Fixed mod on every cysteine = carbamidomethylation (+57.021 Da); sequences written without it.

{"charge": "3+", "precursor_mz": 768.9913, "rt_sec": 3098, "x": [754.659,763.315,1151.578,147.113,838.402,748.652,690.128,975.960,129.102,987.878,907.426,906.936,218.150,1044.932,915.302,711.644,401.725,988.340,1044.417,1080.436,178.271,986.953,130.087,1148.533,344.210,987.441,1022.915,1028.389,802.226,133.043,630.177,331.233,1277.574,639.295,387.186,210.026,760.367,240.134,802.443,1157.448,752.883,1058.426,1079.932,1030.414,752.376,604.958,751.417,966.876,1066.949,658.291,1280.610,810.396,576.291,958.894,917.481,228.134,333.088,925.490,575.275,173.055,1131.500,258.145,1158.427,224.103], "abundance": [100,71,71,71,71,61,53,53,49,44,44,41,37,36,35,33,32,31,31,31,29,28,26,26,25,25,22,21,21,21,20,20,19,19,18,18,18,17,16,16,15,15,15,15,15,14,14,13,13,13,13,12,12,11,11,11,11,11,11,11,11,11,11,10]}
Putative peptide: [Carbamyl]-ECCHGDLLECADDRAELAK, 0.85
Modified residues: carbamylation on the N-terminus
Calculated monoisotopic mass: 2303.9569 Da
Error: -2.1 ppm
Matched intensity: 55%
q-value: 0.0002
Source protein: Albumin (Alb, P07724)
Residues: 268-286
Organism: Mus musculus
Observed mass: 2303.952 Da
Stretches of unproven order: G5-D6, C10-A11, R14-E16
Annotation: y1 at 147.113, y2 at 218.150, y3 at 331.233, y6++ at 344.210, y7 at 802.443, y7++ at 401.725, y8 at 917.481, y10 at 1148.533, y11 at 1277.574, y11++ at 639.295, y13++ at 752.376, y15++ at 838.402, y16++ at 906.936, y16+++ at 604.958, y17++ at 986.953, y18++ at 1066.949, y18+++ at 711.644, b1 at 173.055, b2 at 333.088, b4 at 630.177, b6 at 802.226, b7 at 915.302, b8 at 1028.389, b9 at 1157.448, b16++ at 987.878, b17++ at 1044.417, b18++ at 1079.932, y1-H2O at 129.102, y1-NH3 at 130.087, y10-NH3 at 1131.500, precursor-NH3+++ at 763.315, imm C(cam) at 133.043, y13++ 13C at 752.883, b18++ 13C at 1080.436

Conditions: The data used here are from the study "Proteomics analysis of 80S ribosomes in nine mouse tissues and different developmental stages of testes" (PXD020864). The sample comes from Mus musculus. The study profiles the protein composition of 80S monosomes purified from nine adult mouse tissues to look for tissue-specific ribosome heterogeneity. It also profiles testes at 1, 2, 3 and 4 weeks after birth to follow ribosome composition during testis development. Sample details: material: kidney; time: adult; extract: 80S ribosome (monosome) proteins. Proteins were cut into peptides with trypsin. Precursors were fragmented using HCD; instrument: Orbitrap Fusion Lumos.